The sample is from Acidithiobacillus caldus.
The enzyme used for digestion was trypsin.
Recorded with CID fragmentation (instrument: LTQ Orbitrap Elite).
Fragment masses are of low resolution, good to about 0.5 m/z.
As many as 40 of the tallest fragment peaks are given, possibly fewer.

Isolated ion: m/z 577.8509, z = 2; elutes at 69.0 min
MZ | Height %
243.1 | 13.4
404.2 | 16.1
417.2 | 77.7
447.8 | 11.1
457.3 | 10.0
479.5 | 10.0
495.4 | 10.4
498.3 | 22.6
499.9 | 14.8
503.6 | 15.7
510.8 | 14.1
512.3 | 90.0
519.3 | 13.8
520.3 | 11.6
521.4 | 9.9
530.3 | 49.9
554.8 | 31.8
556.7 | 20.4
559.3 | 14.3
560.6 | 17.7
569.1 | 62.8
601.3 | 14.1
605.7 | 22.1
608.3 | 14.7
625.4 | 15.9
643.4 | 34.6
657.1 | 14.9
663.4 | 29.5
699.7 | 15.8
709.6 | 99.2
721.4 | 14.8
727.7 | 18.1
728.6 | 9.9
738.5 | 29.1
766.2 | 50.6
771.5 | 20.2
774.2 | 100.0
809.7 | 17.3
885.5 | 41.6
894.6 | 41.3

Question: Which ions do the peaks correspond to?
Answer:
mz,ion
417.2,y3
530.3,y4
643.4,y5
771.5,y6
885.5,y7
499.9,y8^2
512.3,b5
625.4,b6
738.5,b7
894.6,b8
608.3,b6-NH3
721.4,b7-NH3
569.1,precursor-H2O^2

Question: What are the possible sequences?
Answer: VGINQLLREI
Probability correct: 99%

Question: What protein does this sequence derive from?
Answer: 2,3,4,5-tetrahydropyridine-2,6-dicarboxylate N-succinyltransferase (dapD, A0A1E7YQ17), residues 264 to 273.

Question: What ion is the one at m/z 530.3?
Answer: m/z 530.3 represents y4, namely the last 4 residues (LREI), charge 1+.

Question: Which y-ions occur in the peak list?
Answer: y3, y4, y5, y6, y7 and y8.

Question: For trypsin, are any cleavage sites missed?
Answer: After R8; 1 in total.